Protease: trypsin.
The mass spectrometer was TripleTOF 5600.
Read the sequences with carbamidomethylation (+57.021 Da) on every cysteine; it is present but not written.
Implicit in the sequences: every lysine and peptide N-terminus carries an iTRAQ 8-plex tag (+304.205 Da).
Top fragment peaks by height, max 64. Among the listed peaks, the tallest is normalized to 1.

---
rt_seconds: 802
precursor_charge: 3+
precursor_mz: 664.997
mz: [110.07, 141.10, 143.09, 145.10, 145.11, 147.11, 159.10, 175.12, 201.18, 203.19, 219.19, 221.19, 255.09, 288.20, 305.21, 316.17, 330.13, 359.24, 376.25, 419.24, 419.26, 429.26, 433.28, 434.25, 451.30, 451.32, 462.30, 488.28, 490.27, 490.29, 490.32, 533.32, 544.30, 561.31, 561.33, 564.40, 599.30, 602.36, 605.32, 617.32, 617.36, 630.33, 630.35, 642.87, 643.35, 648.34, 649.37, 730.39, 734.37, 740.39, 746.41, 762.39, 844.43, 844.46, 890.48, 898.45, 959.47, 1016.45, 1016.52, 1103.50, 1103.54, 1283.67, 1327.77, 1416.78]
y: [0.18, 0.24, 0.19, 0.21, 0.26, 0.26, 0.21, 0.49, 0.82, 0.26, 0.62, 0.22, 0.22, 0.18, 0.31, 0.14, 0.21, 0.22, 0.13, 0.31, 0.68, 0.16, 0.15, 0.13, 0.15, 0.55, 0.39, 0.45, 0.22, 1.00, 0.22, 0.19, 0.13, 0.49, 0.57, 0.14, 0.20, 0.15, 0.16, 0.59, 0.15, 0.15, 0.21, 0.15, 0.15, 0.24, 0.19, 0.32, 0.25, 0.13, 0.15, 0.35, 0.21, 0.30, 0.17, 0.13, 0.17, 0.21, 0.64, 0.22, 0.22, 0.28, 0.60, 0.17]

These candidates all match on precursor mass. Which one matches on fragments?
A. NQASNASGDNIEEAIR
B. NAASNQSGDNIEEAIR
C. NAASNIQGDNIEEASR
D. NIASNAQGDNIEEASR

NAASNQSGDNIEEAIR, choice B. Looking at matched b and y ions, we get 12 for A, 15 for B, 5 for C and 2 for D.

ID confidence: very strong
Marked peaks:
b2 490.29
b1 419.26
y9 1016.52
y5 617.32
b3 561.33
y1 175.12
y4 488.28
a2 462.30
b5 762.39
y6 730.39
tag ion 305.21
y7 844.46
y3 359.24
y10 1103.54
b4-H2O 630.35
int EEA 330.13
y5-H2O 599.30
y2 288.20
b6 890.48
y8 959.47
b3-NH3 544.30